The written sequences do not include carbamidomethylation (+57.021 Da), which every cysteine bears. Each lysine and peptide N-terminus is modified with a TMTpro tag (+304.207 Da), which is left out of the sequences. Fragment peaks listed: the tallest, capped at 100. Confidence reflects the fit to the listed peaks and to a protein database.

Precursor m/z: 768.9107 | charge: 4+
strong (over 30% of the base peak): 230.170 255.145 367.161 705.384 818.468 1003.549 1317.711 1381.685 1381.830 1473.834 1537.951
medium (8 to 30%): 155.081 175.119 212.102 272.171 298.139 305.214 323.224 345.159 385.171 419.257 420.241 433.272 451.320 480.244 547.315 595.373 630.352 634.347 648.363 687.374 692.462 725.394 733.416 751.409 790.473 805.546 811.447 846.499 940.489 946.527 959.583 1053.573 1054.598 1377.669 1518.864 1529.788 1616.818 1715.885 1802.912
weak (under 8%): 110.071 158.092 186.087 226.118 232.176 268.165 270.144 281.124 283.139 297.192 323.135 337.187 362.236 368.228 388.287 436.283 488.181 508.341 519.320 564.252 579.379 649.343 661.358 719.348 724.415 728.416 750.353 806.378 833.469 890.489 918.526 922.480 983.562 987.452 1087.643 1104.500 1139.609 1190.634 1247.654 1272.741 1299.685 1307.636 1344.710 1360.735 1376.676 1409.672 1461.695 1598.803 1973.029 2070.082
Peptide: GGQTGLQGPGLSVSGPQGHLESESGK
Chance of being right: 99%
Modified residues: only the fixed ones
Elemental formula: C118[13C]14H216N34[15N]4O45
Intensity explained: 36%
Bonds covered: 22 of 25
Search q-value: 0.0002
Protein: AHNAK nucleoprotein (Ahnak, E9Q616)
Location: 5403-5428
Order not fixed by the main ion series: G10-L11, G15-Q17
Fragment matches: 110.07 = imm. H; 212.10 = int GPG; 268.17 = int PGL; 283.14 = int QGP; 305.21 = whole tag; 362.24 = b1+; 419.26 = b2+; 451.32 = y1+; 508.34 = y2+; 519.32 = a3+; 547.32 = b3+; 595.37 = y3+; 630.35 = b4-H2O+; 648.36 = b4+; 687.37 = b5-H2O+; 705.38 = b5+; 724.42 = y4+; 790.47 = a6+; 811.45 = y5+; 818.47 = b6+; 918.53 = a7+; 922.48 = y6-H2O+; 940.49 = y6+; 946.53 = b7+; 1003.55 = b8+; 1053.57 = y7+; 1139.61 = b10-H2O+; 1190.63 = y8+; 1247.65 = y9+; 1529.79 = y12+; 1598.80 = y13-H2O+; 1616.82 = y13+; 1715.89 = y14+; 1802.91 = y15+; 1973.03 = y17+; 2070.08 = y18+

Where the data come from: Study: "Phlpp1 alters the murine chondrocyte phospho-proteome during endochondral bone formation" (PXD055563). The sample was obtained from Mus musculus. Recorded for this sample: material: chondrocytes; extract: total protein (unenriched); fraction: 01. Digested with trypsin. MS used: Orbitrap Fusion Lumos.